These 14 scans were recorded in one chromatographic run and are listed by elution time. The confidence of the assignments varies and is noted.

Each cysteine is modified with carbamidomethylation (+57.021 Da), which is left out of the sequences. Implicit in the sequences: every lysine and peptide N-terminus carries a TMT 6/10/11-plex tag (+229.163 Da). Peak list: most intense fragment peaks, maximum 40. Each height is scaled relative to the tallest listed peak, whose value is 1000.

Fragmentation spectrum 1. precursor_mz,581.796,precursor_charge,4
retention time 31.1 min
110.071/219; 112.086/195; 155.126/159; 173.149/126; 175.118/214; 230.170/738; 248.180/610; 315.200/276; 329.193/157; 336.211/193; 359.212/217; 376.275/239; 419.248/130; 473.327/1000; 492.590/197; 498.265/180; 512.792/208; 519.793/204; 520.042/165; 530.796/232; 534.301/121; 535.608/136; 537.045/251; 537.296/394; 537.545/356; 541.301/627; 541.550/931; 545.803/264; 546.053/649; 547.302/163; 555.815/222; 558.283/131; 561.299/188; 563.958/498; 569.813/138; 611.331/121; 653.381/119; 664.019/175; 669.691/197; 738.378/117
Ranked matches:
#1 ERRPSPGEM[Oxidation]RDQS[Phospho]PK (0.45)
#2 ERRPS[Phospho]PGEM[Oxidation]RDQSPK (0.45)
Too few site-determining ions to place the modification firmly.
Source protein: Phostensin (PPP1R18, Q6NYC8) | Location: 121-135 | Species: Homo sapiens | Neutral mass: 2323.155 Da
Explained peaks under the best match:
- imm(R-NH3), 112.086
- whole tag, 230.170
- b3++, 336.211
- b1, 359.212
- y1, 376.275
- b5-H2O++, 419.248
- y2, 473.327
- b8-NH3++, 561.299
- b8++, 569.813

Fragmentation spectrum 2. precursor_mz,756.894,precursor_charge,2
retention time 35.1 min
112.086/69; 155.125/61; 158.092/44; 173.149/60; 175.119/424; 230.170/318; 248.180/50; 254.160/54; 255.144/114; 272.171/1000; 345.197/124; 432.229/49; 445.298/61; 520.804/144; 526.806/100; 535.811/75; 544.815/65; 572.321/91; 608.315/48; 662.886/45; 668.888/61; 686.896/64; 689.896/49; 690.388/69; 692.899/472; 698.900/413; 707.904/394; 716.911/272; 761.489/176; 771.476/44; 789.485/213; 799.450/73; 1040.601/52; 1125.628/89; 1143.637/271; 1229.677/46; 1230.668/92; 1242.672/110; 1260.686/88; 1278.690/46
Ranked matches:
#1 DSKPSST[Phospho]PR (0.85)
#2 DSKPS[Phospho]STPR (0.05)
Too few site-determining ions to place the modification firmly.
Modifications: phosphorylation on T7 | Molecular formula: C55[13C]8H108N15[15N]2O23P | Source protein: Nucleophosmin (NPM1, P06748) | Location: 213-221 | Species: Homo sapiens | Neutral mass: 1511.773 Da
Explained peaks under the best match:
- imm(R-NH3), 112.086
- y1-NH3, 158.092
- y1, 175.119
- whole tag, 230.170
- y2-H2O, 254.160
- y2-NH3, 255.144
- y2, 272.171
- b1, 345.197
- b2, 432.229
- int(SK), 445.298
- y8-H3PO4++, 535.811
- b7-H3PO4++, 572.321
- precursor-H3PO4++, 707.904
- a3, 761.489
- b3-H2O, 771.476
- b3, 789.485
- b7-H3PO4, 1143.637

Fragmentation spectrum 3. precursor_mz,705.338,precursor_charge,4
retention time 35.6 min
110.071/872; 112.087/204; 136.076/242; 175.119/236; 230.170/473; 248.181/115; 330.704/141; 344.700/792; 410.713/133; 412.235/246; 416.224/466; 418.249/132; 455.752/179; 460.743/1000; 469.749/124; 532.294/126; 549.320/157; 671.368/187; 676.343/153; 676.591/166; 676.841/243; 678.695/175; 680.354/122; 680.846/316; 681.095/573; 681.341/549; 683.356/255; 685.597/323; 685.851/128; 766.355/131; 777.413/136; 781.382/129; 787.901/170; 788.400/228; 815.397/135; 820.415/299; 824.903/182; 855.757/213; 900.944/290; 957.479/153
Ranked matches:
#1 TSNRYS[Phospho]PESQAQSVHHQRPGSR (0.90)
Modifications: phosphorylation on S6 | Molecular formula: C110[13C]4H182N40[15N]O41P | Source protein: Nuclear receptor corepressor 1 (NCOR1, O75376) | Location: 2097-2118 | Species: Homo sapiens | Neutral mass: 2817.323 Da
Explained peaks:
- imm(H), 110.071
- imm(R-NH3), 112.087
- imm(Y), 136.076
- y1, 175.119
- whole tag, 230.170
- b4++, 344.700
- y7-NH3++, 410.713
- y4, 416.224
- b2, 418.249
- b6-H3PO4++, 460.743
- b3, 532.294
- b4-NH3, 671.368
- y12++, 680.354
- precursor-H3PO4++++, 680.846
- precursor-H3PO4++++ iso1, 681.095
- b10-H3PO4++, 681.341
- y6-NH3, 683.356
- y14++, 787.901
- y14++ iso1, 788.400
- y7-NH3, 820.415
- y16++, 900.944
- y8-NH3, 957.479

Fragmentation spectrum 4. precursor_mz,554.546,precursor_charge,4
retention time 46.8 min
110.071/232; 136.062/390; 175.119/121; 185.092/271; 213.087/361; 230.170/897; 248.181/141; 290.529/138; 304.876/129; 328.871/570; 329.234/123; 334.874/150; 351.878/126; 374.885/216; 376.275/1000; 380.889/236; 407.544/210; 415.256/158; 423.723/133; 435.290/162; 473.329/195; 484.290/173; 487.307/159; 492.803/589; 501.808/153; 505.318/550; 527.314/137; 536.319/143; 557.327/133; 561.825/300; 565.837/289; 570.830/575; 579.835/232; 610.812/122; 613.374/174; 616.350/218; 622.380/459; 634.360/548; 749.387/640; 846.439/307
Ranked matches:
#1 RKGS[Phospho]DSSIPDEEK (0.90)
#2 RKGSDS[Phospho]SIPDEEK (0.05)
Too few site-determining ions to place the modification firmly.
Modifications: phosphorylation on S4 | Molecular formula: C82[13C]12H159N21[15N]3O34P | Source protein: Probable JmjC domain-containing histone demethylation protein 2C (JMJD1C, Q15652) | Location: 314-326 | Species: Homo sapiens | Neutral mass: 2214.155 Da
Explained peaks under the best match:
- whole tag, 230.170
- y1, 376.275
- y5++, 423.723
- b4-H3PO4++, 435.290
- y2-H2O, 487.307
- b5-H3PO4++, 492.803
- y2, 505.318
- b6-H3PO4++, 536.319
- b7-H3PO4++, 579.835
- y3-H2O, 616.350
- y3, 634.360
- y4, 749.387
- y5, 846.439

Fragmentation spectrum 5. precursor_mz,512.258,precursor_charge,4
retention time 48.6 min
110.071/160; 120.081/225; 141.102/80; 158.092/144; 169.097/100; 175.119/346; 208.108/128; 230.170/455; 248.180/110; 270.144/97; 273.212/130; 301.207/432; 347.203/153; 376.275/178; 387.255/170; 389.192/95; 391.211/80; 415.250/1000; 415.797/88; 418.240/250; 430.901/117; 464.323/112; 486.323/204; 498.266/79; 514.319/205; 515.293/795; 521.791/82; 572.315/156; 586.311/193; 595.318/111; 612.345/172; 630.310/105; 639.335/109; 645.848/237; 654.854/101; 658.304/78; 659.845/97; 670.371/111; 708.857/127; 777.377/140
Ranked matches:
#1 ANVSS[Phospho]PHREFPPATAR (0.80)
#2 ANVS[Phospho]SPHREFPPATAR (0.20)
Too few site-determining ions to place the modification firmly.
Source protein: Proteasome inhibitor PI31 subunit (PSMF1, Q92530) | Location: 149-164 | Species: Homo sapiens | Neutral mass: 2045.003 Da
Explained peaks under the best match:
- imm(H), 110.071
- imm(F), 120.081
- int(PA-CO), 141.102
- y1-NH3, 158.092
- int(PA), 169.097
- y1, 175.119
- whole tag, 230.170
- int(PAT), 270.144
- a1, 273.212
- b1, 301.207
- y3, 347.203
- a2, 387.255
- b2, 415.250
- y4, 418.240
- a3, 486.323
- y5-NH3, 498.266
- b3, 514.319
- y5, 515.293
- y6-NH3, 595.318
- y6, 612.345
- b5-H3PO4, 670.371

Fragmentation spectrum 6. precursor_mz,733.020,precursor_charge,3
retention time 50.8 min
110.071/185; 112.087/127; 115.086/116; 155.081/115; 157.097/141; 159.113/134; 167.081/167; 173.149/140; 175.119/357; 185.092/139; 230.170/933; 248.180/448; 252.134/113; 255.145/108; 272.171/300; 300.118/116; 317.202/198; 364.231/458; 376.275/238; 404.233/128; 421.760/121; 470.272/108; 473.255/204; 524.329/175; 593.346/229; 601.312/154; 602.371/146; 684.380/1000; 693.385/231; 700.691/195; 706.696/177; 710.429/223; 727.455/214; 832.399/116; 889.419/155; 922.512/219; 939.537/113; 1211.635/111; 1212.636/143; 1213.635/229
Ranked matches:
#1 SSS[Phospho]QSGSGPSSPDSVLRPR (0.40)
#2 SSSQSGSGPSS[Phospho]PDSVLRPR (0.25)
#3 SSSQS[Phospho]GSGPSSPDSVLRPR (0.15)
#4 SSSQSGS[Phospho]GPSSPDSVLRPR (0.10)
Too few site-determining ions to place the modification firmly.
Source protein: Leucine-rich repeat and calponin homology domain-containing protein 4 (LRCH4, O75427) | Location: 511-529 | Species: Homo sapiens | Neutral mass: 2196.038 Da
Explained peaks under the best match:
- imm(R-NH3), 112.087
- y1, 175.119
- whole tag, 230.170
- y2-NH3, 255.145
- y2, 272.171
- int(SPD), 300.118
- b1, 317.202
- y6++, 364.231
- b2, 404.233
- y8++, 470.272
- b3-H3PO4, 473.255
- y4-NH3, 524.329
- b4-H3PO4, 601.312
- y6-NH3, 710.429
- y6, 727.455
- b7-H3PO4, 832.399
- b8-H3PO4, 889.419
- y8-NH3, 922.512
- y8, 939.537

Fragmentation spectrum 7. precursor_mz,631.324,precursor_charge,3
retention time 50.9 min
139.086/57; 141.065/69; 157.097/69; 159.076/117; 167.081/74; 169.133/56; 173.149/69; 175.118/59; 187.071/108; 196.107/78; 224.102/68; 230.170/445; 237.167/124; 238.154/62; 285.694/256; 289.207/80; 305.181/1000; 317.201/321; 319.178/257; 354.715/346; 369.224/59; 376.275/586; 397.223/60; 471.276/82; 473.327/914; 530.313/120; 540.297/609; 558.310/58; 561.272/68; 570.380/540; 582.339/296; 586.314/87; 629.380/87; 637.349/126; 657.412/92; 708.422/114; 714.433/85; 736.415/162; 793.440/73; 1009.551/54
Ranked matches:
#1 SPGS[Phospho]PVGEGTGSPPK (0.99)
Modifications: phosphorylation on S4 | Molecular formula: C73[13C]8H133N18[15N]2O29P | Source protein: Alpha-adducin (ADD1, P35611) | Location: 355-369 | Species: Homo sapiens | Neutral mass: 1890.950 Da
Explained peaks:
- int(GT-H2O), 141.065
- int(VG), 157.097
- int(GT), 159.076
- int(GE), 187.071
- whole tag, 230.170
- y2++, 237.167
- y3++, 285.694
- a1, 289.207
- b1, 317.201
- y1, 376.275
- b3, 471.276
- y2, 473.327
- b4-H3PO4, 540.297
- y3, 570.380
- b5-H3PO4, 637.349
- y4, 657.412
- y5, 714.433
- b6-H3PO4, 736.415
- b7-H3PO4, 793.440

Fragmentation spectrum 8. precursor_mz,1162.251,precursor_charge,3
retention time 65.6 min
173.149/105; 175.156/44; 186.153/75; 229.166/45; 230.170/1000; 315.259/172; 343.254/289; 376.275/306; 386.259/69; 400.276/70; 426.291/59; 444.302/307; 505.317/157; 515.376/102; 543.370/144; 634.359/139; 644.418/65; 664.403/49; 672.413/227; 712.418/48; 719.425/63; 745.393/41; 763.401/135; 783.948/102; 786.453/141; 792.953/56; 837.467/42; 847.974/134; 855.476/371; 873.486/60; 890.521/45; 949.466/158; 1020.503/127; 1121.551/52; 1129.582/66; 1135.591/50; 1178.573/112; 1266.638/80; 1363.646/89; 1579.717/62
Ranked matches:
#1 LTVENS[Phospho]PKQEAGISEGQGTAGEEEEK (0.98)
Modifications: phosphorylation on S6 | Molecular formula: C135[13C]12H242N34[15N]3O57P | Source protein: Density-regulated protein (DENR, O43583) | Location: 68-93 | Species: Homo sapiens | Neutral mass: 3483.731 Da
Explained peaks:
- whole tag, 230.170
- a1, 315.259
- b1, 343.254
- y1, 376.275
- b2-H2O, 426.291
- b2, 444.302
- y2, 505.317
- a3, 515.376
- b3, 543.370
- y3, 634.359
- a4, 644.418
- b4, 672.413
- int(PKQE), 712.418
- b9-H3PO4++, 719.425
- y4-H2O, 745.393
- y4, 763.401
- b10-H3PO4++, 783.948
- b5, 786.453
- b12-H3PO4++, 847.974
- b6-H3PO4, 855.476
- y6, 949.466
- y7, 1020.503
- y8, 1121.551
- precursor-H3PO4+++, 1129.582
- y9, 1178.573
- y20++, 1266.638
- y11, 1363.646
- y13, 1579.717

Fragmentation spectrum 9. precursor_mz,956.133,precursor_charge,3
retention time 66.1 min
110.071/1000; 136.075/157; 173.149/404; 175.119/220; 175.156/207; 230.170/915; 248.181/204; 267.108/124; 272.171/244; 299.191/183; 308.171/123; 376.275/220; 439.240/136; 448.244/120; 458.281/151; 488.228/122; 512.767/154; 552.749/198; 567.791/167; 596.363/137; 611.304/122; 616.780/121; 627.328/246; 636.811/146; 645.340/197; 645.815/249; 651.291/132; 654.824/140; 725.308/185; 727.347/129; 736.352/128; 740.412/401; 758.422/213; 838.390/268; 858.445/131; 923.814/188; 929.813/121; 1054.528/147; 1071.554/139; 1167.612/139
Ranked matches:
#1 S[Phospho]QEALHEQSSYILSSAETPARPR (0.99)
Modifications: phosphorylation on S1 | Molecular formula: C116[13C]4H194N34[15N]O44P | Source protein: Ubiquitin carboxyl-terminal hydrolase 40 (USP40, Q9NVE5) | Location: 1199-1221 | Species: Homo sapiens | Neutral mass: 2865.377 Da
Explained peaks:
- imm(H), 110.071
- imm(Y), 136.075
- y1, 175.119
- whole tag, 230.170
- int(HE), 267.108
- y2, 272.171
- b6-H3PO4++, 439.240
- b6++, 488.228
- b7++, 552.749
- b8-H3PO4++, 567.791
- y5, 596.363
- b9-H3PO4++, 611.304
- b8++, 616.780
- b4-H3PO4, 627.328
- b9-H2O++, 651.291
- b10-H3PO4++, 654.824
- b4, 725.308
- b11-H3PO4++, 736.352
- b5-H3PO4, 740.412
- b5, 838.390
- y10-NH3, 1054.528
- y10, 1071.554
- y11-NH3, 1167.612

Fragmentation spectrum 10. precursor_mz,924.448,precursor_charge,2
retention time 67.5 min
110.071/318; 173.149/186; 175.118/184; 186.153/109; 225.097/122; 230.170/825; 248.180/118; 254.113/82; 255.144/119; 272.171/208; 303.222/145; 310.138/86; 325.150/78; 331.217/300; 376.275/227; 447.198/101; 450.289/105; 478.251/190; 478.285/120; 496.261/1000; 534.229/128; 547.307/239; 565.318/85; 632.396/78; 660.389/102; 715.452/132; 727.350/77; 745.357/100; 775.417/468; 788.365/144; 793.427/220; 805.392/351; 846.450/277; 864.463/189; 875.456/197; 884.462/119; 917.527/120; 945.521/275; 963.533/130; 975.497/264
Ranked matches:
#1 TFS[Phospho]LDAVPPDHSPR (0.99)
Modifications: phosphorylation on S3 | Molecular formula: C76[13C]4H124N20[15N]O27P | Source protein: Rhotekin (RTKN, Q9BST9) | Location: 518-531 | Species: Homo sapiens | Neutral mass: 1846.881 Da
Explained peaks:
- imm(H), 110.071
- y1, 175.118
- int(HS), 225.097
- whole tag, 230.170
- y2-NH3, 255.144
- y2, 272.171
- a1, 303.222
- int(PPD), 310.138
- b1, 331.217
- int(PPDH), 447.198
- a2, 450.289
- y4-H2O, 478.251
- b2, 478.285
- y4, 496.261
- int(PPDHS), 534.229
- b3-H3PO4, 547.307
- b4-H3PO4, 660.389
- b5-H3PO4, 775.417
- y7-NH3, 788.365
- y7, 805.392
- b6-H3PO4, 846.450
- precursor-H3PO4++, 875.456
- b7-H3PO4, 945.521
- y9, 975.497

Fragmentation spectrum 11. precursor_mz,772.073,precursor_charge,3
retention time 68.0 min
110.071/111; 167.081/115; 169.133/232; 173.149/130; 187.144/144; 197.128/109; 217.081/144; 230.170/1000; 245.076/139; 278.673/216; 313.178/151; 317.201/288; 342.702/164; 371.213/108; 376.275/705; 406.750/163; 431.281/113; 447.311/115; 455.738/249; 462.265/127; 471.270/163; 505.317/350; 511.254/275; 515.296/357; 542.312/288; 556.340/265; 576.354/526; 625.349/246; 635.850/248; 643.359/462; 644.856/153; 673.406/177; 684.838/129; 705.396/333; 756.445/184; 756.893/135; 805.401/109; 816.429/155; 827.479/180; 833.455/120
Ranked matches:
#1 RST[Phospho]QGVTLTDLQEAEK (0.60)
#2 RS[Phospho]TQGVTLTDLQEAEK (0.35)
Too few site-determining ions to place the modification firmly.
Source protein: Protein phosphatase 1 regulatory subunit 12A (PPP1R12A, O14974) | Location: 694-709 | Species: Homo sapiens | Neutral mass: 2313.197 Da
Explained peaks under the best match:
- int(TD), 217.081
- whole tag, 230.170
- b3-H3PO4++, 278.673
- b4-H3PO4++, 342.702
- b5-H3PO4++, 371.213
- y1, 376.275
- b7-H3PO4++, 471.270
- y2, 505.317
- b7-H2O++, 511.254
- b3-H3PO4, 556.340
- y3, 576.354
- b10-H3PO4++, 635.850
- b10++, 684.838
- y4, 705.396
- y5-NH3, 816.429
- y5, 833.455

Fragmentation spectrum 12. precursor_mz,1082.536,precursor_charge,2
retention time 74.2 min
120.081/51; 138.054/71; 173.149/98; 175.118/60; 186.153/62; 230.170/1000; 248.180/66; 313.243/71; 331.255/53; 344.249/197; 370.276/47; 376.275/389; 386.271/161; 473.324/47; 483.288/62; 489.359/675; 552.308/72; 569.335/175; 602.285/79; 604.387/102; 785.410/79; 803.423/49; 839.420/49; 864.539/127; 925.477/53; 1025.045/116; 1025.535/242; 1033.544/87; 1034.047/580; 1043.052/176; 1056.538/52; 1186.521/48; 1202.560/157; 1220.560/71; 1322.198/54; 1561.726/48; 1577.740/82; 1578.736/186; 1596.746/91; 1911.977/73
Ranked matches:
#1 RNS[Phospho]SEASSGDFLDLK (0.70)
#2 RNSSEAS[Phospho]SGDFLDLK (0.15)
#3 RNSSEASS[Phospho]GDFLDLK (0.10)
Too few site-determining ions to place the modification firmly.
Source protein: Jupiter microtubule associated homolog 1 (JPT1, Q9UK76) | Location: 85-99 | Species: Homo sapiens | Neutral mass: 2163.057 Da
Explained peaks under the best match:
- imm(F), 120.081
- whole tag, 230.170
- y1, 376.275
- b1, 386.271
- b2-NH3, 483.288
- y2, 489.359
- b3-H3PO4, 569.335
- y3, 604.387
- b5-H3PO4, 785.410
- y5, 864.539
- precursor-H3PO4++, 1033.544
- b10-H3PO4, 1202.560
- b13-H3PO4, 1577.740

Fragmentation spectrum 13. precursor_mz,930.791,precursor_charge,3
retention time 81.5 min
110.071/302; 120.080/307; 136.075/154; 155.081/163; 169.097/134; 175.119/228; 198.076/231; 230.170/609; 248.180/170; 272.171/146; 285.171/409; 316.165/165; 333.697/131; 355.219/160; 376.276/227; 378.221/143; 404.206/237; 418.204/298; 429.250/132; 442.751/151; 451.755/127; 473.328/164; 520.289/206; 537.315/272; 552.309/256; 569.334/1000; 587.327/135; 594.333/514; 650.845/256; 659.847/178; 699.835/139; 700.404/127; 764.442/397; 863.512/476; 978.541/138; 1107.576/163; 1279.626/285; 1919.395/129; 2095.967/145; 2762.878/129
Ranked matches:
#1 RNS[Phospho]PAFLSTDLGDEDVGLGPPAPR (0.99)
Modifications: phosphorylation on S3 | Molecular formula: C115[13C]4H190N32[15N]O42P | Source protein: SH3 and multiple ankyrin repeat domains protein 2 (SHANK2, Q9UPX8) | Location: 1097-1120 | Species: Homo sapiens | Neutral mass: 2789.351 Da
Explained peaks:
- imm(F), 120.080
- int(GP), 155.081
- int(PA), 169.097
- y1, 175.119
- whole tag, 230.170
- y2, 272.171
- b3-H3PO4++, 285.171
- int(PAF), 316.165
- b4-H3PO4++, 333.697
- b5++, 418.204
- int(PAFL), 429.250
- b6-H3PO4++, 442.751
- y5-NH3, 520.289
- y5, 537.315
- b3-H3PO4, 569.334
- y6, 594.333
- b10-H3PO4++, 650.845
- b10++, 699.835
- y8, 764.442
- y9, 863.512
- y10, 978.541
- y11, 1107.576
- y13, 1279.626

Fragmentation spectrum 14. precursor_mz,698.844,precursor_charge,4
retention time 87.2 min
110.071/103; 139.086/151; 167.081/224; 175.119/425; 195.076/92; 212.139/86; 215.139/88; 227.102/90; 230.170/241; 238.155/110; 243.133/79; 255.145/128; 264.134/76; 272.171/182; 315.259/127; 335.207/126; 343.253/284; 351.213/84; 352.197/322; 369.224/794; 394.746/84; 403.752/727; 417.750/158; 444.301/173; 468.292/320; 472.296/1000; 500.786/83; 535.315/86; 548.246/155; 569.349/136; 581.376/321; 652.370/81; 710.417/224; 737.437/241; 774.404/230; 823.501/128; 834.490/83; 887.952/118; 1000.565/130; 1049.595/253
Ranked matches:
#1 LEPVS[Phospho]PPS[Phospho]PPHTDPELELVPPR (0.75)
#2 LEPVS[Phospho]PPSPPHT[Phospho]DPELELVPPR (0.25)
Too few site-determining ions to place the modification firmly.
Source protein: Nuclear receptor corepressor 2 (NCOR2, Q9Y618) | Location: 145-166 | Species: Homo sapiens | Neutral mass: 2791.347 Da
Explained peaks under the best match:
- imm(H), 110.071
- y1, 175.119
- int(EL-CO), 215.139
- int(EP), 227.102
- whole tag, 230.170
- int(EL), 243.133
- y2-NH3, 255.145
- y2, 272.171
- a1, 315.259
- b1, 343.253
- y3-H2O, 351.213
- y3-NH3, 352.197
- y3, 369.224
- a2, 444.301
- y4, 468.292
- b2, 472.296
- int(PPHTD), 548.246
- b3, 569.349
- y5, 581.376
- y6, 710.417
- b5-H3PO4, 737.437
- y7, 823.501
- b6-H3PO4, 834.490
- y9, 1049.595

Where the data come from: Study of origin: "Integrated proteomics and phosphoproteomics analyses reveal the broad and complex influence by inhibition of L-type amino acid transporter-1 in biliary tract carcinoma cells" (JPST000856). Biological source: Homo sapiens. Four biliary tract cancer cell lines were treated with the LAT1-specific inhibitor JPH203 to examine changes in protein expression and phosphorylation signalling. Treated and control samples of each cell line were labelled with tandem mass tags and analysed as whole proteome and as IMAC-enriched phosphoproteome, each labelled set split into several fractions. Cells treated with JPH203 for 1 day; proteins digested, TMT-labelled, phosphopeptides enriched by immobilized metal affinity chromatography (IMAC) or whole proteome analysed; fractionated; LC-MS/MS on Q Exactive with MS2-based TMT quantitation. Sample details: strain: HuCCT1; material: biliary tract cancer cells; extract: IMAC phosphopeptide enrichment. The proteins had been digested by trypsin. Acquisition instrument: Q Exactive.